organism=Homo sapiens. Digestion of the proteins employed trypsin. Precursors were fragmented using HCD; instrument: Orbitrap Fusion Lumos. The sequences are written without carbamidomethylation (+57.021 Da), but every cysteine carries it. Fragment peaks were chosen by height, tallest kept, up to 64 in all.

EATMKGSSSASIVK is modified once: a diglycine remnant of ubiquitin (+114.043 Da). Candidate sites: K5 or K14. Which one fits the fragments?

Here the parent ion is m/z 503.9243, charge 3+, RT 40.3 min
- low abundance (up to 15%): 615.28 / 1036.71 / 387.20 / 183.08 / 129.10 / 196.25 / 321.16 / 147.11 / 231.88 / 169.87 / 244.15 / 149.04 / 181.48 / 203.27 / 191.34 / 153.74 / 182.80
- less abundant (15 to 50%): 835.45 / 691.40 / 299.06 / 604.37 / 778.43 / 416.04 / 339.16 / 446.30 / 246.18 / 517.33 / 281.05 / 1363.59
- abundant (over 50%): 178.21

K5, not K14, is consistent with y6 at 604.37, y7 at 691.40 and y9 at 835.45. The modification sits at K5, so the peptide is EATMK(gg)GSSSASIVK.

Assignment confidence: 0.99
Marked peaks: y1-H2O (129.10); y1 (147.11); b2-H2O (183.08); y2 (246.18); int. K(gg)GS (387.20); y4 (446.30); y5 (517.33); y6 (604.37); y7 (691.40); y8 (778.43); y9 (835.45)